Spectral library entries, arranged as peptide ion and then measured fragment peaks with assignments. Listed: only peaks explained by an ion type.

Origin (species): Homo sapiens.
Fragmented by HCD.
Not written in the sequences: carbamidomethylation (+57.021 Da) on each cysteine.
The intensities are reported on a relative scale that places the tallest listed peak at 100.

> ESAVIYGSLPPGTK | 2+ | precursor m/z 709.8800
> 136.077 = 5 "imm(Y)"
> 147.114 = 2 "y1"
> 185.167 = 2 "int. VI-28"
> 199.073 = 8 "b2-18"
> 213.162 = 3 "int. VI"
> 217.084 = 3 "b2"
> 240.136 = 3 "int. SAV-18"
> 249.162 = 3 "int. IY-28"
> 258.147 = 7 "int. SAV"
> 270.111 = 23 "b3-18"
> 277.158 = 2 "int. IY"
> 288.122 = 33 "b3"
> 353.185 = 2 "int. PPGT"
> 359.196 = 15 "a4"
> 369.180 = 20 "b4-18"
> 371.234 = 3 "int. SAVI"
> 387.191 = 28 "b4"
> 402.240 = 11 "y4"
> 481.282 = 17 "y5-18"
> 482.267 = 9 "b5-18"
> 499.292 = 100 "y5"
> 612.376 = 8 "y6"
> 645.331 = 2 "b6-18"
> 699.410 = 6 "y7"
> 738.423 = 3 "y8-18"
> 756.431 = 45 "y8"
> 789.385 = 2 "b8-18"
> 901.487 = 5 "y9-18"
> 919.496 = 65 "y9"
> 1014.566 = 3 "y10-18"
> 1032.581 = 37 "y10"
> 1131.649 = 4 "y11"
> 1132.645 = 4 "y11 13C"
Est. probability: 0.90

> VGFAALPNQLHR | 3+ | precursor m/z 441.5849
> 110.073 = 4 "imm(H)"
> 115.088 = 2 "int. AA-28"
> 120.082 = 50 "imm(F)"
> 129.103 = 15 "a2"
> 143.083 = 2 "int. AA"
> 157.099 = 4 "b2"
> 175.120 = 16 "y1"
> 177.103 = 12 "int. GF-28"
> 183.150 = 2 "int. LP-28"
> 191.120 = 8 "int. FA-28"
> 205.098 = 14 "int. GF"
> 211.146 = 2 "int. LP"
> 212.105 = 4 "int. PN"
> 219.114 = 11 "int. FA"
> 276.136 = 25 "int. GFA"
> 290.152 = 15 "int. FAA"
> 304.169 = 3 "b3"
> 312.181 = 9 "y2"
> 325.189 = 3 "int. LPN"
> 340.167 = 4 "int. PNQ"
> 347.173 = 12 "int. GFAA"
> 374.203 = 9 "y6-17^2"
> 382.714 = 50 "y6^2"
> 439.259 = 7 "y7^2"
> 439.762 = 7 "y7^2 13C"
> 553.325 = 9 "y4"
> 650.341 = 3 "y5-17"
> 667.365 = 16 "y5"
> 747.398 = 9 "y6-17"
> 764.420 = 100 "y6"
> 877.511 = 10 "y7"
> 948.545 = 7 "y8"
Est. probability: 0.99

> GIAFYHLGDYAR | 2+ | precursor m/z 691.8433
> 110.071 = 14 "imm(H)"
> 120.080 = 12 "imm(F)"
> 136.075 = 10 "imm(Y)"
> 143.117 = 37 "a2"
> 171.112 = 43 "b2"
> 175.118 = 17 "y1"
> 191.117 = 9 "int. AF-28"
> 219.111 = 7 "int. AF"
> 223.153 = 7 "int. HL-28"
> 242.149 = 55 "b3"
> 246.155 = 2 "y2"
> 251.149 = 8 "int. HL"
> 273.133 = 4 "int. YH-28"
> 301.128 = 12 "int. YH"
> 361.222 = 12 "a4"
> 389.217 = 9 "b4"
> 407.205 = 1 "y7-18^2"
> 409.217 = 56 "y3"
> 414.212 = 3 "int. YHL"
> 416.206 = 49 "y7^2"
> 423.195 = 3 "int. HLGD"
> 448.195 = 10 "int. FYH"
> 497.739 = 17 "y8^2"
> 519.233 = 4 "int. AFYH"
> 524.239 = 2 "y4"
> 571.273 = 21 "y9^2"
> 581.265 = 65 "y5"
> 606.791 = 27 "y10^2"
> 661.342 = 9 "a6"
> 663.335 = 2 "y11^2"
> 689.333 = 14 "b6"
> 694.350 = 69 "y6"
> 774.431 = 6 "a7"
> 802.422 = 7 "b7"
> 831.406 = 100 "y7"
> 994.469 = 56 "y8"
> 1141.538 = 29 "y9"
> 1212.569 = 20 "y10"
Est. probability: 0.99

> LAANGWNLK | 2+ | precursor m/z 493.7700
> 115.087 = 4 "int. AA-28"
> 129.103 = 12 "y1-18"
> 130.087 = 7 "y1-17"
> 143.082 = 4 "int. AA"
> 147.113 = 11 "y1"
> 157.134 = 100 "a2"
> 159.092 = 12 "imm(W)"
> 185.129 = 80 "b2"
> 186.088 = 4 "int. AN"
> 200.140 = 5 "int. NL-28"
> 228.134 = 3 "int. NL"
> 244.109 = 5 "int. GW"
> 256.167 = 5 "b3"
> 260.198 = 10 "y2"
> 301.130 = 6 "int. WN"
> 357.215 = 13 "y3-17"
> 358.152 = 13 "int. NGW"
> 374.241 = 26 "y3"
> 471.235 = 5 "int. GWNL"
> 560.321 = 13 "y4"
> 617.343 = 42 "y5"
> 714.359 = 13 "y6-17"
> 731.386 = 27 "y6"
> 785.397 = 13 "y7-17"
> 802.423 = 58 "y7"
> 856.435 = 6 "y8-17"
> 873.460 = 26 "y8"
Est. probability: 0.90